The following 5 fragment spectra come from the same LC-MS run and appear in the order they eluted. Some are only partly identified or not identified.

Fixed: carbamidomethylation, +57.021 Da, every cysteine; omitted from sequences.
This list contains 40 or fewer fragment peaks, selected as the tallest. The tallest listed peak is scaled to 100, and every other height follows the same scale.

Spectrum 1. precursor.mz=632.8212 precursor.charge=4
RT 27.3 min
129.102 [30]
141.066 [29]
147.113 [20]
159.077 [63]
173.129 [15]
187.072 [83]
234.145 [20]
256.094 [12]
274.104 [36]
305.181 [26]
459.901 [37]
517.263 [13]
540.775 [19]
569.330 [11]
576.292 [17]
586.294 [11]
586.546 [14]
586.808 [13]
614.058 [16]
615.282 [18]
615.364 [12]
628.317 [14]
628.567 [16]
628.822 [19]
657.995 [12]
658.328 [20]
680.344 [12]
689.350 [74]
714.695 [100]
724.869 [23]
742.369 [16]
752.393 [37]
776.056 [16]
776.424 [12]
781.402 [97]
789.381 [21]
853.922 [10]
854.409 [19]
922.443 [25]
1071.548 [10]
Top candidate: GESLGIKHEEAPGHRPTTNPN[+0.9840]ASK (prob. 98%)
Modifications: deamidation on N21
Intensity explained: 81%
Taxon: Homo sapiens
Order not fixed by the main ion series: G1-E2, G5-I6, P12-N19, P20-N21
Labelled peaks: [(714.70, "y20+++"), (781.40, "y22+++"), (187.07, "b2"), (689.35, "y13++"), (159.08, "a2"), (459.90, "y13+++"), (752.39, "y21+++"), (274.10, "b3"), (129.10, "y1-H2O"), (305.18, "y3"), (922.44, "y17++"), (724.87, "y14++"), (789.38, "y15++"), (147.11, "y1"), (234.15, "y2"), (658.33, "y18+++ M+1"), (628.82, "prec-NH3++++ M+1"), (540.78, "b10++"), (576.29, "b11++"), (628.57, "prec-NH3++++"), (628.32, "prec-H2O++++"), (517.26, "y5"), (256.09, "b3-H2O"), (680.34, "y13-H2O++"), (658.00, "y18+++"), (1071.55, "y20++"), (853.92, "y16++")]

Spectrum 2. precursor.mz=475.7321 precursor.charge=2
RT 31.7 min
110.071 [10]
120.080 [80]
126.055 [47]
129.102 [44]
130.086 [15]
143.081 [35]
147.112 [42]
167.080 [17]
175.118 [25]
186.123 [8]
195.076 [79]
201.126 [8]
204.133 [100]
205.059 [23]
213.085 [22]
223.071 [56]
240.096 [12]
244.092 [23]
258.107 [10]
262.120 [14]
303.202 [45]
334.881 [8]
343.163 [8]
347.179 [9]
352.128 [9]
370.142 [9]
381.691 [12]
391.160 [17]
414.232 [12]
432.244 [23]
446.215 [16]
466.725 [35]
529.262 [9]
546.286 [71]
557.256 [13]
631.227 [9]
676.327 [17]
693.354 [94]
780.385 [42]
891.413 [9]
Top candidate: [+42.0106]-QSFNEVGK (prob. 99%)
Modifications: acetylation on the N-terminus
Intensity explained: 68%
Taxon: Homo sapiens
Order not fixed by the main ion series: none
Labelled peaks: [(204.13, "y2"), (693.35, "y6"), (120.08, "imm F"), (546.29, "y5"), (303.20, "y3"), (129.10, "y1-H2O"), (780.39, "y7"), (147.11, "y1"), (143.08, "a1"), (466.73, "prec-H2O++"), (244.09, "internal-NE"), (432.24, "y4"), (391.16, "internal-FNE"), (676.33, "y6-NH3"), (130.09, "y1-NH3"), (240.10, "b2-H2O"), (414.23, "y4-H2O"), (381.69, "y7-H2O++"), (258.11, "b2"), (529.26, "y5-NH3"), (347.18, "y6++"), (631.23, "b5-NH3"), (186.12, "y2-H2O"), (343.16, "internal-NEV")]

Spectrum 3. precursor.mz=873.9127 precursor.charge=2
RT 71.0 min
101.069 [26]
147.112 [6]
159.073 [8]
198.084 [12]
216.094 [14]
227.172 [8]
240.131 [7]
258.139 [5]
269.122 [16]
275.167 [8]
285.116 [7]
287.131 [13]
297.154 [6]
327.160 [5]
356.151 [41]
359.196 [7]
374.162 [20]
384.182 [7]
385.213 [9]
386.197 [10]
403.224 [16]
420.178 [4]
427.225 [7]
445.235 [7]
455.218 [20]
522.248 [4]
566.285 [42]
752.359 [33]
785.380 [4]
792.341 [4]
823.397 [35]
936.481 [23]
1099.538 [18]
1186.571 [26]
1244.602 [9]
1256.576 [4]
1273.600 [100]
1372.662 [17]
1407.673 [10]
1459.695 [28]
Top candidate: ASQSVSSYLAWYQQK as its M+1 isotope (prob. 90%)
Modifications: none
Intensity explained: 87%
Order not fixed by the main ion series: A1-S2
Labelled peaks: [(1273.60, "y10"), (566.29, "y4"), (356.15, "b4-H2O"), (823.40, "y6"), (752.36, "y5"), (1459.70, "y12"), (1186.57, "y9"), (101.07, "imm Q"), (936.48, "y7"), (455.22, "b5-H2O"), (374.16, "b4"), (1099.54, "y8"), (1372.66, "y11"), (403.22, "y3"), (269.12, "b3-H2O"), (216.09, "internal-SQ"), (287.13, "b3"), (198.08, "internal-SQ-H2O"), (386.20, "y3-NH3"), (385.21, "y3-H2O"), (275.17, "y2"), (159.07, "b2"), (147.11, "y1"), (258.14, "y2-NH3"), (785.38, "y13-H2O++"), (420.18, "internal-YQQ"), (792.34, "b8-H2O"), (1256.58, "y10-NH3")]

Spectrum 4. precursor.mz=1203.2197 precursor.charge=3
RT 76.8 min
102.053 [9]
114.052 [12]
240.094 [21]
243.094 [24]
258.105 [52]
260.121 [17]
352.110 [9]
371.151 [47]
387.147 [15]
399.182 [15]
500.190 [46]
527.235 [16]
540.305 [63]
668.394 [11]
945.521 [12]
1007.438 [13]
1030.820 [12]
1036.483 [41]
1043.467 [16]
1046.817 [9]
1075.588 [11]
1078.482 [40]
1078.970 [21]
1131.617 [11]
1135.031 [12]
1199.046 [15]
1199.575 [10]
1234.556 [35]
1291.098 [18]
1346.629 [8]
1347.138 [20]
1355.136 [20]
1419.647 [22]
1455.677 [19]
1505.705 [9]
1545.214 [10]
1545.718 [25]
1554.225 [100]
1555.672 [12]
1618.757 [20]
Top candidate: [+43.0058]-AEQEPTAEQLAQIAAENEEDEHSVNYKPPAQK (prob. 90%)
Modifications: carbamylation on the N-terminus
Intensity explained: 58%
Taxon: Homo sapiens
Order not fixed by the main ion series: A1-Q3, T6-A7, E16-H22, S23-V24, N25-Y26, P28-K32
Labelled peaks: [(1554.23, "y28++"), (540.31, "y5"), (1078.48, "y19++"), (1234.56, "y22++"), (1545.72, "y28-NH3++"), (1419.65, "y25++"), (1347.14, "y24-NH3++ M+1"), (1618.76, "y29++"), (1355.14, "y24++"), (1291.10, "y23++"), (527.24, "internal-PTAEQ"), (1199.05, "y21++"), (387.15, "internal-EQE"), (399.18, "internal-EPTA"), (1007.44, "y17++"), (945.52, "y8"), (1135.03, "y20++"), (1131.62, "y10"), (668.39, "y6"), (1545.21, "y28-H2O++"), (1505.71, "y27++"), (102.05, "imm E"), (1346.63, "y24-NH3++")]

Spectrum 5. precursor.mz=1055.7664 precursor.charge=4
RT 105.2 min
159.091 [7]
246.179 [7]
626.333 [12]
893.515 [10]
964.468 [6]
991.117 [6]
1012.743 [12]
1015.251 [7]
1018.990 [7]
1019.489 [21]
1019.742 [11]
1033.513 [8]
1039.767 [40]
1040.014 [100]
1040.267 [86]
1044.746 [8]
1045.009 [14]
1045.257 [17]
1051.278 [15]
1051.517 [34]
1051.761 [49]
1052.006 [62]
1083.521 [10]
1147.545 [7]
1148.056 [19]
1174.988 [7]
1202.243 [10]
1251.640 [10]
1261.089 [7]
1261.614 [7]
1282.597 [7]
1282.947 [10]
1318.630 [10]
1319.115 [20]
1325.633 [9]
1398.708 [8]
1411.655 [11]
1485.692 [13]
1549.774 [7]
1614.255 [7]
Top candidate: LREQLGPVTQEFWDNLEKETEGLRQEM[+15.9949]SKDLEEVK (prob. 60%)
Labelled peaks: [(1040.01, "prec-CH4SO++++ M+1"), (1040.27, "prec-CH4SO++++ M+2"), (1052.01, "prec-NH3++++ M+2"), (1051.76, "prec-NH3++++ M+1"), (1039.77, "prec-CH4SO++++"), (1051.52, "prec-NH3++++"), (1019.49, "b17-H2O++"), (1148.06, "b19-H2O++"), (1051.28, "prec-H2O++++"), (626.33, "b11++"), (1411.66, "y23++"), (893.52, "b8"), (1318.63, "y22++"), (1251.64, "b11"), (1325.63, "b33+++"), (1398.71, "b12"), (246.18, "y2"), (1282.60, "b32+++"), (1018.99, "y17++"), (1147.55, "y19++"), (159.09, "imm W")]

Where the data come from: In terms of species, the sample is from Homo sapiens. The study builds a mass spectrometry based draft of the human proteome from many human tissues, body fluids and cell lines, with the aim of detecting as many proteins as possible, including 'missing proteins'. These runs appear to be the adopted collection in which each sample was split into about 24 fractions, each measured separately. The proteins underwent trypsin digestion. MS/MS fragmentation: HCD.